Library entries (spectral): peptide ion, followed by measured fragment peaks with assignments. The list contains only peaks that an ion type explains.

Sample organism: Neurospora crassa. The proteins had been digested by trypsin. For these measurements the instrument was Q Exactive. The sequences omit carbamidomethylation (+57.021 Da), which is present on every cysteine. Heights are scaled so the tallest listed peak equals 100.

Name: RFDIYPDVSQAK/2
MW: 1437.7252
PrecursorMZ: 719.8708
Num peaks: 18
101.072 21 Q immonium
120.081 11 F immonium
129.103 100 y(1)-H2O
130.087 25 y(1)-NH3
136.076 35 Y immonium
147.113 32 y(1)
218.150 33 y(2)
312.156 9 PDV internal
329.183 14 y(3)-NH3
419.204 40 b(3)
433.241 18 y(4)
667.354 13 a(5)
695.352 49 b(5)
744.386 13 y(7)
890.400 10 b(7)-NH3
907.432 100 b(7)
1075.517 19 b(9)-H2O
1093.525 16 b(9)
Assignment confidence: high, 99%